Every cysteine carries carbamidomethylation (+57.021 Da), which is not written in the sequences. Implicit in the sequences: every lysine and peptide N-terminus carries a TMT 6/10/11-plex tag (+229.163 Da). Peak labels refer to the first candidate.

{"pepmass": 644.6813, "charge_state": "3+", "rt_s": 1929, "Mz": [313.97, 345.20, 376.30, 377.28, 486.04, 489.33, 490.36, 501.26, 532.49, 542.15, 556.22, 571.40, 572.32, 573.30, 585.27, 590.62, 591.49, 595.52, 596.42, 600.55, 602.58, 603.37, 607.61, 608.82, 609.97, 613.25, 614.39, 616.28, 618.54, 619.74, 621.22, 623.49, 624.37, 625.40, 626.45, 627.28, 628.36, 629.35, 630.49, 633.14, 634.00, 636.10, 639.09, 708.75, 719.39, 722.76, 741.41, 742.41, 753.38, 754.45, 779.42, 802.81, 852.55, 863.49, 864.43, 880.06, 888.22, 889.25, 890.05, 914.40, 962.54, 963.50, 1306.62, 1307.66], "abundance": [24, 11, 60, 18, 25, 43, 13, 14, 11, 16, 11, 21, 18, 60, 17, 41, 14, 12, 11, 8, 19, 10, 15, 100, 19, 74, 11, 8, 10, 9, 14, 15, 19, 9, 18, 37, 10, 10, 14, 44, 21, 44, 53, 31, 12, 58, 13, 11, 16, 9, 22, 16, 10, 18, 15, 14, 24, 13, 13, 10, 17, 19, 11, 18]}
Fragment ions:
y1+: 376.30
y3+: 626.45
y3++: 313.97
y4+: 741.41
y6++: 486.04
y9++: 607.61
b4+: 719.39
b6+: 863.49
b7+: 962.54
b8++: 532.49
b10+: 1306.62
y5-NH3+: 852.55
b2+ or y2+: 489.33
y11++ or b11++: 722.76
prec-H2O+++: 639.09
y1+ isotope: 377.28
Best hit: VCTESGVTQDHIK
ID confidence: secure
PTMs: only the fixed ones; Molecular formula: C76[13C]8H140N20[15N]2O27S; Calculated monoisotopic mass: 1931.0188 Da; Precursor mass error: +1.7 ppm; Cleavages seen: 7 of 12; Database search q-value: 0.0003; Residues whose order the peaks leave open: V1-E4, S5-G6, H11-I12

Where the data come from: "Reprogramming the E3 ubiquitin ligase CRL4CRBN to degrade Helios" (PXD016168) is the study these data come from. The sample was sourced from Homo sapiens. The protein sample was treated with trypsin for digestion. Acquisition details: instrument Orbitrap Fusion Lumos, fragmentation CID. The fragment scans are low resolution (about ±0.5 m/z).